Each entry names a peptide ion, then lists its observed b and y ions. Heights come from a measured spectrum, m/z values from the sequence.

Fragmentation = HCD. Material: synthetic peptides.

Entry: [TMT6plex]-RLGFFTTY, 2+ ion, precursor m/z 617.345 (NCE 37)
{182.081, 999} = y1
{283.129, 869} = y2
{352.226, 230} = b4++
{386.271, 240} = b1
{425.760, 619} = b5++
{476.284, 659} = b6++
{526.808, 480} = b7++
{556.377, 100} = b3
{703.445, 569} = b4
{850.514, 569} = b5
{951.561, 370} = b6
{1052.609, 100} = b7

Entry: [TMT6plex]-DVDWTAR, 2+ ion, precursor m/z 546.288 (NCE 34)
{175.119, 440} = y1
{246.156, 30} = y2
{345.197, 170} = b1
{347.204, 30} = y3
{444.266, 80} = b2
{533.283, 889} = y4
{559.292, 999} = b3
{648.310, 50} = y5
{745.372, 190} = b4
{747.378, 180} = y6
{846.419, 190} = b5
{917.457, 130} = b6

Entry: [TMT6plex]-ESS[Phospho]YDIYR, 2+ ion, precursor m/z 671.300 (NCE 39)
{175.119, 899} = y1
{338.182, 190} = y2
{359.213, 380} = b1
{446.245, 110} = b2
{451.266, 999} = y3
{566.293, 70} = y4
{729.357, 90} = y5
{891.333, 80} = b5
{1004.418, 10} = b6

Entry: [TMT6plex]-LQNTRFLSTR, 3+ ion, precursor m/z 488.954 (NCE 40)
{175.119, 999} = y1
{276.167, 130} = y2
{343.254, 589} = b1
{363.199, 569} = y3
{390.230, 50} = y6++
{421.756, 410} = b5++
{440.754, 60} = y7++
{471.313, 649} = b2
{476.283, 589} = y4
{495.290, 180} = b6++
{497.775, 70} = y8++
{551.832, 140} = b7++
{561.804, 200} = y9++
{585.356, 410} = b3
{595.348, 160} = b8++
{623.351, 869} = y5
{645.872, 170} = b9++
{686.403, 200} = b4

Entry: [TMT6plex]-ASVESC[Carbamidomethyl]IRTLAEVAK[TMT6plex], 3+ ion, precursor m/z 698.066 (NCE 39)
{301.207, 420} = b1
{376.276, 999} = y1
{388.239, 270} = b2
{447.313, 619} = y2
{487.308, 240} = b3
{546.381, 440} = y3
{558.851, 50} = y8++
{566.803, 220} = b8++
{615.393, 70} = y9++
{616.350, 460} = b4
{673.869, 40} = b10++
{675.424, 370} = y4
{695.408, 90} = y10++
{703.382, 170} = b5
{709.387, 60} = b11++
{738.924, 390} = y11++
{746.461, 450} = y5
{773.908, 410} = b12++
{803.445, 140} = y12++
{823.443, 170} = b13++
{852.979, 100} = y13++
{858.961, 150} = b14++
{859.545, 170} = y6
{863.413, 320} = b6
{896.495, 370} = y14++
{976.497, 110} = b7

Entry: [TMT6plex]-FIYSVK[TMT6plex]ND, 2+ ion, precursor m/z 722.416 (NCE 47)
{377.239, 999} = b1
{490.323, 420} = b2
{605.346, 120} = y3
{653.386, 230} = b3
{704.414, 40} = y4
{740.418, 190} = b4
{791.446, 60} = y5
{839.486, 30} = b5
{954.509, 30} = y6
{1067.593, 20} = y7

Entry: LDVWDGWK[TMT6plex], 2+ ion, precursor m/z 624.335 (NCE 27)
{229.118, 290} = b2
{328.187, 450} = b3
{376.276, 839} = y1
{460.745, 240} = y5++
{510.279, 140} = y6++
{514.266, 170} = b4
{562.355, 320} = y2
{619.377, 999} = y3
{629.293, 170} = b5
{686.314, 50} = b6
{734.403, 909} = y4
{872.394, 30} = b7
{920.483, 390} = y5
{1019.551, 30} = y6
{1134.578, 20} = y7